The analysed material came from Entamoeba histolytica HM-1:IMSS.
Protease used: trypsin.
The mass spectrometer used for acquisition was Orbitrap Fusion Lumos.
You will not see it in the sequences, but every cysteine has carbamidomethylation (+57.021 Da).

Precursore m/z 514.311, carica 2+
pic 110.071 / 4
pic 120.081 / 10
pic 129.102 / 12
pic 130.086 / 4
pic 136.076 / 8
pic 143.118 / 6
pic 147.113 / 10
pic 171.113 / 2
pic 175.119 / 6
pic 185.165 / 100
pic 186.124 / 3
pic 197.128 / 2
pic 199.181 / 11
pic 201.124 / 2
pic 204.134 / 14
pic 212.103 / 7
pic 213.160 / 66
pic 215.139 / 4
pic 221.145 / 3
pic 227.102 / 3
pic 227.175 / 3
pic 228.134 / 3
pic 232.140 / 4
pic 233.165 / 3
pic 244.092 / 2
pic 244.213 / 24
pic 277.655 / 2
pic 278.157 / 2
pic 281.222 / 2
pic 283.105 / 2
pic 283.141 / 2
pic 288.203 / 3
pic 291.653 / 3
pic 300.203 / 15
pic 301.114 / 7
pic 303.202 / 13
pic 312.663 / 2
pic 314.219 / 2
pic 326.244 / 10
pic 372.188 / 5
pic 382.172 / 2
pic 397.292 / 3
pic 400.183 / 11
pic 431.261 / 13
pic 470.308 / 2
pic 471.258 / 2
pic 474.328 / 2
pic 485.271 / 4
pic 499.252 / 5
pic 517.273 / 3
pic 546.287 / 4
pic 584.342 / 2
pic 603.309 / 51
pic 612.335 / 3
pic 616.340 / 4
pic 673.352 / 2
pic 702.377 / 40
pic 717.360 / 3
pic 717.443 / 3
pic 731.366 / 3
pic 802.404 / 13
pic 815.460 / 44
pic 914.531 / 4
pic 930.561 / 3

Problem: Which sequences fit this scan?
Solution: LVIVGDGAVGK - 0.99

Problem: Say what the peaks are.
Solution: y1 at 147.11 | y2 at 204.13 | y3 at 303.20 | y5 at 431.26 | y6 at 546.29 | y7 at 603.31 | y8 at 702.38 | y9 at 815.46 | y10 at 914.53 | b2 at 213.16 | b3 at 326.24 | y1-H2O at 129.10 | y1-NH3 at 130.09 | y2-H2O at 186.12 | a2 at 185.17 | internal AV-CO at 143.12 | internal AV at 171.11 | internal GAV at 228.13 | internal DGA at 244.09 | internal GDGA at 301.11
Likely co-fragmented peptide: LIADVVADGR [z=2] - y1 at 175.12 | b2 at 227.18 | y2 at 232.14 | y5 at 517.27 | y6 at 616.34 | y7 at 731.37 | y8 at 802.40